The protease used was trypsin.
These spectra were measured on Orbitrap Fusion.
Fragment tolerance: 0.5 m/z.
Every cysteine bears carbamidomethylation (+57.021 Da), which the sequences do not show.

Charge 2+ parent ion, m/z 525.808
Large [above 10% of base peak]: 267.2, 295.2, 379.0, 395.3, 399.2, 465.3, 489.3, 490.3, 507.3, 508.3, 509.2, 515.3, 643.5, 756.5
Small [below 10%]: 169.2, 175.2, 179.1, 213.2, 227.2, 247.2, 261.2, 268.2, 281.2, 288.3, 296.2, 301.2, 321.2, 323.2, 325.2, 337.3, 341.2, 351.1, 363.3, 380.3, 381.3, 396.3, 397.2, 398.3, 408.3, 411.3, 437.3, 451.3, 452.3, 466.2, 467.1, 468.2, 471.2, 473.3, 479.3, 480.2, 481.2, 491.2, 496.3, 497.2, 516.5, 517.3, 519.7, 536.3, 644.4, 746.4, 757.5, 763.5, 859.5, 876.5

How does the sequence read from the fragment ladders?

The precursor m/z of 525.808 at charge 2+ translates to a neutral mass of 1049.601 Da.

y ions, from the C-terminus, starting at water plus a proton (19.018):
y1 175.2: +156.2 = R
y2 288.3: +113.1 = L/I
y4 515.3: +227.0 = a gap that could be A + R, or K/Q + V, or L/I + N
y5 643.5: +128.2 = K/Q
y6 756.5: +113.0 = L/I
Going from the last y ion to the whole peptide (MH+): 294.1 = a gap that could be F + F, or F + M(+15.99), or M + Y, or M(+15.99) + M(+15.99)

b ladder (N-terminus first), start = proton (1.007):
b2 295.2: +294.2 = a gap that could be F + F, or F + M(+15.99), or M + Y, or M(+15.99) + M(+15.99)
b3 408.3: +113.1 = L/I
b4 536.3: +128.0 = K/Q
b6 763.5: +227.2 = a gap that could be A + R, or K/Q + V, or L/I + N
b7 876.5: +113.0 = L/I
Subtracting water and the last b ion from MH+: 156.1 = R

Partial sequence: (294.2 Da)L(K/Q)(227.2 Da)LR. Any L could be I.

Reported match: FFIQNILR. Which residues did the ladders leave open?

The gap of 294.2 is FF, calculated 294.137.
The gap of 227.2 is NI, calculated 227.127.
Whole peptide: calculated 1049.602 Da, measured 1049.601.

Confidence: 0.99
Fragment assignments: y1 = 175.2, a2 = 267.2, y2 = 288.3, b2 = 295.2, y6++ = 379.0, a3 = 380.3, b3 = 408.3, y4 = 515.3, b4 = 536.3, y5 = 643.5, y5 isotope = 644.4, b6-NH3 = 746.4, y6 = 756.5, y6 isotope = 757.5, b6 = 763.5, b7-NH3 = 859.5, b7 = 876.5